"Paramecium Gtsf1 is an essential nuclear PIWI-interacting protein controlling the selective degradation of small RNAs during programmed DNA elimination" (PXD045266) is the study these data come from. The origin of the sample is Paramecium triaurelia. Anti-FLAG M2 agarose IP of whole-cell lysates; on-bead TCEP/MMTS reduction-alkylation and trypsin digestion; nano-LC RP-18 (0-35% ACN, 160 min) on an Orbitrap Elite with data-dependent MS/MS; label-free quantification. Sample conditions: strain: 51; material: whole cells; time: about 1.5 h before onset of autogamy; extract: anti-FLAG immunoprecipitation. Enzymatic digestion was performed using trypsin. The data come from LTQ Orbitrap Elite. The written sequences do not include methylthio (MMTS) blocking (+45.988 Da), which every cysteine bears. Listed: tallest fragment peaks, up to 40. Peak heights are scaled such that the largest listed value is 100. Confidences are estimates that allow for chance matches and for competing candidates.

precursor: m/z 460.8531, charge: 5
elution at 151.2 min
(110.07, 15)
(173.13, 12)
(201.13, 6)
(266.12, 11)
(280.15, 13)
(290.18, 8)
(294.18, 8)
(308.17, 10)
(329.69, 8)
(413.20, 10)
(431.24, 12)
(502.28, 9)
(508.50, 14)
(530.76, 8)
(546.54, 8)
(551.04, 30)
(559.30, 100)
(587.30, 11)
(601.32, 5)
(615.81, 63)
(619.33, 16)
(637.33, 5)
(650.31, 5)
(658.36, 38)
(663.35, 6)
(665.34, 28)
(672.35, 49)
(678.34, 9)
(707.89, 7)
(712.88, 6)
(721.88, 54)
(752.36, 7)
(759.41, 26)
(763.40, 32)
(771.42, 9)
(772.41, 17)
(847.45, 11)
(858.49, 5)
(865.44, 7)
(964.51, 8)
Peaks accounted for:
y2	294.18
y3	431.24
y4	502.28
y5	559.30
y5++	280.15
y6	658.36
y6++	329.69
y7	759.41
y8	858.49
y11++	619.33
y15++	847.45
b9	964.51
b12++	665.34
b13++	721.88
b14++	771.42
b13-H2O++	712.88
internal GAH	266.12
internal GIH	308.17
immonium H	110.07
Leading candidate: VGIHSIEDLVHEIVTVGAHFK [high, 99%]
PTMs: none | Calculated mass: 2299.2325 Da | Precursor error: -1.5 ppm | Precursor neutral mass: 2299.229 Da